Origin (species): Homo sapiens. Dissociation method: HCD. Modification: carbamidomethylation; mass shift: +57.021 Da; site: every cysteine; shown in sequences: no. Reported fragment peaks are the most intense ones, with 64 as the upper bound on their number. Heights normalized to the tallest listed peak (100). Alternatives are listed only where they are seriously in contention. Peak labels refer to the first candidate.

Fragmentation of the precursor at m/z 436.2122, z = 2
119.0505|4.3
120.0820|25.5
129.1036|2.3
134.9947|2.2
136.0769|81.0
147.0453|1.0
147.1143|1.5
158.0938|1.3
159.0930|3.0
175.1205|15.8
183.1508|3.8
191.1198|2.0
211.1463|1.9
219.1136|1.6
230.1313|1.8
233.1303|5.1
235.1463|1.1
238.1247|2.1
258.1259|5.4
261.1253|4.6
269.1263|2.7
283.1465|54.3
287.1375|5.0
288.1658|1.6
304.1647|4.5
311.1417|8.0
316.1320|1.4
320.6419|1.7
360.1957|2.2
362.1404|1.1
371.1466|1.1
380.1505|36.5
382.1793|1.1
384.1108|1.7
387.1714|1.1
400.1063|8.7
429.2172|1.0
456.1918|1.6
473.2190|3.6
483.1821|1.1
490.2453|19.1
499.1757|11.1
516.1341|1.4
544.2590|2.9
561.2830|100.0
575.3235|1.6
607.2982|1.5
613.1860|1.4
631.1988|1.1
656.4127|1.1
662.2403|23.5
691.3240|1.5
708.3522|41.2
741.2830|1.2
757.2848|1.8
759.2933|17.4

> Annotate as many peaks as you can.
175.1205: y1+ +R
304.1647: y2+ +E
490.2453: y3+ +W
561.2830: y4+ +A
708.3522: y5+ +F
311.1417: b2+ +YF
382.1793: b3+ +A
158.0938: y1-NH3+
287.1375: y2-NH3+
473.2190: y3-NH3+
544.2590: y4-NH3+
691.3240: y5-NH3+
283.1465: a2+
191.1198: int(FA-CO)
219.1136: int(FA)
230.1313: int(AW-CO)
258.1259: int(AW)
316.1320: int(WE)
387.1714: int(AWE)
120.0820: F immonium
136.0769: Y immonium
159.0930: W immonium

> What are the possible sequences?
YFAWER (99%)

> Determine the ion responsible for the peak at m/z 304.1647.
m/z 304.1647 is due to y2+, that is, the last 2 residues (ER), charge 1+.

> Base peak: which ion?
That peak, m/z 561.2830, is y4+: the last 4 residues (AWER), charge 1+.